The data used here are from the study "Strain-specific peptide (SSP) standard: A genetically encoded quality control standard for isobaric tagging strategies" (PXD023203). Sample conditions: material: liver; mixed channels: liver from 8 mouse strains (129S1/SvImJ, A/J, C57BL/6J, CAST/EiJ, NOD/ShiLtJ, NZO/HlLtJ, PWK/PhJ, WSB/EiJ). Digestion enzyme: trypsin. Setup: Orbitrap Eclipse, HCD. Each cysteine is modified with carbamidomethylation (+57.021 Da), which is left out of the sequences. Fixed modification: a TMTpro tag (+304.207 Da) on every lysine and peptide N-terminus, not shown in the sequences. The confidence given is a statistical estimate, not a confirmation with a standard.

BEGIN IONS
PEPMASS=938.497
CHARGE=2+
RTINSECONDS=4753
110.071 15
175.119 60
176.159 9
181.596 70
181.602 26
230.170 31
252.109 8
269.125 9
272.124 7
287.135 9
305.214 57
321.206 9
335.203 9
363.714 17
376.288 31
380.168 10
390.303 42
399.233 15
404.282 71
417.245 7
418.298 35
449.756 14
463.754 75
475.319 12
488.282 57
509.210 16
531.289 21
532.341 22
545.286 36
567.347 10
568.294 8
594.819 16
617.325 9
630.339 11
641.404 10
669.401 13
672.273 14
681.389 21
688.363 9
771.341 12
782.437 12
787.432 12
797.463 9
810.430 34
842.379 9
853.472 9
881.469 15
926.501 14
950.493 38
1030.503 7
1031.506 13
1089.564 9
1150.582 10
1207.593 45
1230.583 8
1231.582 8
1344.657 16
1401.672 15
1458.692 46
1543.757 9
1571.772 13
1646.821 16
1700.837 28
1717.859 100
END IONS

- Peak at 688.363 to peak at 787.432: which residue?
  The gap is 99.069, which matches valine (V), residue mass 99.068.

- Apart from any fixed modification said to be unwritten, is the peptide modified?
  No modifications to list.

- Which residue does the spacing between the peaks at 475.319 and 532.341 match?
  The residue mass of glycine (G) is 57.021, which matches the gap of 57.022.

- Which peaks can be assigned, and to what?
  463.754 -> b7²⁺ | 175.119 -> y1 | 305.214 -> whole tag | 488.282 -> y4 | 1458.692 -> y14 | 1207.593 -> y11 | 390.303 -> a1 | 950.493 -> y8 | 545.286 -> b8²⁺ | 418.298 -> b1 | 532.341 -> b3 | 594.819 -> b9²⁺ | 1344.657 -> y12 | 399.233 -> y3-H2O | 1401.672 -> y13 | 110.071 -> immonium H | 926.501 -> b7 | 669.401 -> b4 | 475.319 -> b2 | 787.432 -> y7 | 630.339 -> b10²⁺ | 641.404 -> a4 | 1150.582 -> y10 | 797.463 -> b6 | 1089.564 -> b8 | 688.363 -> y6 | 617.325 -> y5 | 287.135 -> y2-NH3 | 252.109 -> int. GGH | 417.245 -> y3 | 272.124 -> int. AEA

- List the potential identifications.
  IGGHGAEYVAEALER (very strong, 99%)

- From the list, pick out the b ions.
  b1, b2, b3, b4, b6, b7, b8, b9 and b10.

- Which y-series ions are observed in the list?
  y1, y3, y4, y5, y6, y7, y8, y10, y11, y12, y13 and y14.